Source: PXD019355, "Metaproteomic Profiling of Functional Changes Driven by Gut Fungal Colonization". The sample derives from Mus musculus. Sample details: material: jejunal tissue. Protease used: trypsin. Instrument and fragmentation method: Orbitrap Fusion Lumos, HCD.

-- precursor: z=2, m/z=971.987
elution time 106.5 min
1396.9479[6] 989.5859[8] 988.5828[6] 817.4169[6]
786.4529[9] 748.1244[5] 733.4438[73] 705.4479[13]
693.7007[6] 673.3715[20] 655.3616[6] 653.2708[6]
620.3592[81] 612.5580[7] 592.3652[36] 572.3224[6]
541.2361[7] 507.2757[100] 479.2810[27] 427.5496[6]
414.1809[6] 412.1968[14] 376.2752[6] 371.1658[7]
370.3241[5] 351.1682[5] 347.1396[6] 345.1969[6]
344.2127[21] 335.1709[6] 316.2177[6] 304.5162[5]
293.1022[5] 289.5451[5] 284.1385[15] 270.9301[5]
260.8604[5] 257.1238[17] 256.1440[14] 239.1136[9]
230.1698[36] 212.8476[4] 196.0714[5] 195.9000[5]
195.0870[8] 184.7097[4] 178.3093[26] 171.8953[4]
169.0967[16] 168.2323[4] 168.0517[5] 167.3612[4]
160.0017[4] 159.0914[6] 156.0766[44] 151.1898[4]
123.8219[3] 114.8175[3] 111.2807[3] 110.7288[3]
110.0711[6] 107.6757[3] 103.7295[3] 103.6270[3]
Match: [+229.1629]-GGYILPWQEPAMNTH
Estimated confidence: almost certain, 99%
Mods: a TMT 6/10/11-plex tag on the N-terminus; Molecular formula: C86[13C]4H132N21[15N]O24S; Theoretical neutral mass: 1941.9610 Da; Matched intensity: 70%; Protein match: Sucrase-isomaltase, intestinal (Mgam, A0A571BF69); Observed mass: 1941.959 Da; Specificity: one end was not made by the enzyme; Order not shown by the fragments: G1-G2, P6-M12
Annotation:
507.2757 → b3
620.3592 → b4
733.4438 → b5
156.0766 → y1
230.1698 → cleaved tag
592.3652 → a4
479.2810 → a3
344.2127 → b2
257.1238 → y2
169.0967 → PA internal
284.1385 → PW internal
412.1968 → PWQ internal
256.1440 → PW-28 internal
705.4479 → a5
239.1136 → y2-18
371.1658 → y3
541.2361 → PWQE internal
414.1809 → PAMN internal
159.0914 → immonium W
316.2177 → a2
653.2708 → y6-17
347.1396 → MNT internal
110.0711 → immonium H